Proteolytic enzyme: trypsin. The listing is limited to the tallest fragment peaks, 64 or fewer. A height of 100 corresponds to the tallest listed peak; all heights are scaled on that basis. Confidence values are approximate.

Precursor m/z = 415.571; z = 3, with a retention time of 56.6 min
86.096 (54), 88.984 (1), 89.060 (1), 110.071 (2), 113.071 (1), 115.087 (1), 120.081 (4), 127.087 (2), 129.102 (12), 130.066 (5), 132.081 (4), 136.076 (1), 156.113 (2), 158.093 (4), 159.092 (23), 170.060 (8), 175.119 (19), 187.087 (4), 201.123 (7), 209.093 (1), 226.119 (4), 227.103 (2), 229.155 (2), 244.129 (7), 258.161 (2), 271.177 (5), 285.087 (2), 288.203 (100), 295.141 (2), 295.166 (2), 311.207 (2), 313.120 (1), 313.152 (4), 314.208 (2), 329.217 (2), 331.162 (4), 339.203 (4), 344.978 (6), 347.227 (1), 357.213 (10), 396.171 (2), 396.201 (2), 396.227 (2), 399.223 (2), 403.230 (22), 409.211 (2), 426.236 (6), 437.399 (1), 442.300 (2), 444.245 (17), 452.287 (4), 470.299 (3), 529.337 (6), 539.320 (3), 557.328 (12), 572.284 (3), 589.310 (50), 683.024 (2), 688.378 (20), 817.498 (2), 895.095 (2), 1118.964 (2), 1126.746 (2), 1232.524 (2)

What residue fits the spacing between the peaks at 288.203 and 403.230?
The spacing of 115.027 matches aspartate (D), whose residue mass is 115.027.

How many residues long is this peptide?
A total of 10 residues.

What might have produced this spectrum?
DKSLIVWDLR
Probability correct: 0.99

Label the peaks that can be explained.
288.203: y2 | 86.096: imm(L/I) | 589.310: y4 | 159.092: imm(W) | 403.230: y3 | 688.378: y5 | 175.119: y1 | 444.245: b4 | 557.328: b5 | 201.123: int(SL) | 244.129: b2 | 426.236: b4-H2O | 529.337: a5 | 271.177: y2-NH3 | 226.119: b2-H2O | 331.162: b3 | 158.093: y1-NH3 | 313.152: b3-H2O | 572.284: y4-NH3 | 539.320: b5-H2O | 329.217: int(KSL) | 314.208: int(SLI) | 227.103: b2-NH3 | 442.300: int(KSLI) | 311.207: int(KSL-H2O)

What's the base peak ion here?
The peak at m/z 288.203 is y2: the last 2 residues (LR), charge 1+.

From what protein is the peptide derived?
Small ribosomal subunit protein RACK1 (Q8T6T3), residues 37 to 46; it is shared, with other genes numbering 1.

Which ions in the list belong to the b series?
b2, b3, b4 and b5.

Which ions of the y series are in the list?
y1, y2, y3, y4 and y5.